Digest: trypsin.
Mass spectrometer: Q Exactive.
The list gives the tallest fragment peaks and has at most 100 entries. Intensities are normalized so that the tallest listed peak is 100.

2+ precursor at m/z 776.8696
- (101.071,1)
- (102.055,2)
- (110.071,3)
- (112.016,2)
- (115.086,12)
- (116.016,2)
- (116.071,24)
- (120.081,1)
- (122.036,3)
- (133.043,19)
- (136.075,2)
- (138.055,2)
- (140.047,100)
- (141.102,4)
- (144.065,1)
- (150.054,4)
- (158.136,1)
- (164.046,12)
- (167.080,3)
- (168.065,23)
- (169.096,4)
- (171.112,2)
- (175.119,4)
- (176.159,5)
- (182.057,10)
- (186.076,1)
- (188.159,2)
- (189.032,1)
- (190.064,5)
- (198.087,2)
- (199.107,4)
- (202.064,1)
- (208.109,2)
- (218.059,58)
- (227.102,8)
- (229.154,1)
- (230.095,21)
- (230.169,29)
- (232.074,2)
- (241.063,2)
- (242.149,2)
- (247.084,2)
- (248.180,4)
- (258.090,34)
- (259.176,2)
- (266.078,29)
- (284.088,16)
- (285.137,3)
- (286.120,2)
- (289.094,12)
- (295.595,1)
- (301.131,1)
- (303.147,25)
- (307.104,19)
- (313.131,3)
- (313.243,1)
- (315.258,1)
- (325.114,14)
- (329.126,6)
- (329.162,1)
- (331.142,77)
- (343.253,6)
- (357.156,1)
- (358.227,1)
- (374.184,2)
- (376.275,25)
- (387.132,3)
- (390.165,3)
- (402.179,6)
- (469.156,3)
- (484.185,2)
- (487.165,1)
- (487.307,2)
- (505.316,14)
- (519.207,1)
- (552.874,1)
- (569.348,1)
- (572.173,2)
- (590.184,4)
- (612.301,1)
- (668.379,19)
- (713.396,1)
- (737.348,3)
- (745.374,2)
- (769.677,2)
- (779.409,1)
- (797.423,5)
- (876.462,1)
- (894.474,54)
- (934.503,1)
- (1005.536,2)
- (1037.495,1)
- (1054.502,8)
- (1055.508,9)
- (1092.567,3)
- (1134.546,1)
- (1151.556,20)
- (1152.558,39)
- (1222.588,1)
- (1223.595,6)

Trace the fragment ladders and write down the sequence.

The precursor at m/z 776.8696, charge 2+, has a neutral mass of 1551.725 Da.

y ions read from the C-terminal end; the starting point is water plus a proton (19.018):
y1 376.275: +357.257 = K(+229.16)
y2 505.316: +129.041 = E
y3 668.379: +163.063 = Y
y4 797.423: +129.044 = E
y5 894.474: +97.051 = P
y6 1054.502: +160.028 = C(+57.02)
y7 1151.556: +97.054 = P
y8 1222.588: +71.032 = A
Gap from the last y ion to MH+: 330.14 = an unread stretch

b ions read from the N-terminal end; the starting point is a proton (1.007):
b2 218.059: +217.052 = a mass that would fit C(+57.02) + G
b3 331.142: +113.083 = L/I
b4 402.179: +71.037 = A

The steps fix {217.052}LAPC(+57.02)PEYEK(+229.16), where a mass stands for residues that they leave open. Read L as L or I.

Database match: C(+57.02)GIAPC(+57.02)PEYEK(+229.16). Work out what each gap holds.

217.052: C(+57.02)G, 217.052 by calculation
The whole peptide comes to 1551.726 Da, against 1551.725 measured.

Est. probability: 99%
Assignments: immonium E 102.055, a1 133.043, immonium Y 136.075, a2 190.064, b2 218.059, cleaved tag 230.169, internal GIA 242.149, a3 303.147, b3-H2O 313.131, internal APC(+57.02) 329.126, b3 331.142, a4 374.184, y1 376.275, internal C(+57.02)PE 387.132, internal PEY 390.165, b4 402.179, internal PC(+57.02)PE 484.185, y2-H2O 487.307, y2 505.316, internal PEYE 519.207, y3 668.379, y4-H2O 779.409, y4 797.423, y5-H2O 876.462, y5 894.474, y6 1054.502, y6 isotope 1055.508, y7 1151.556, y8 1222.588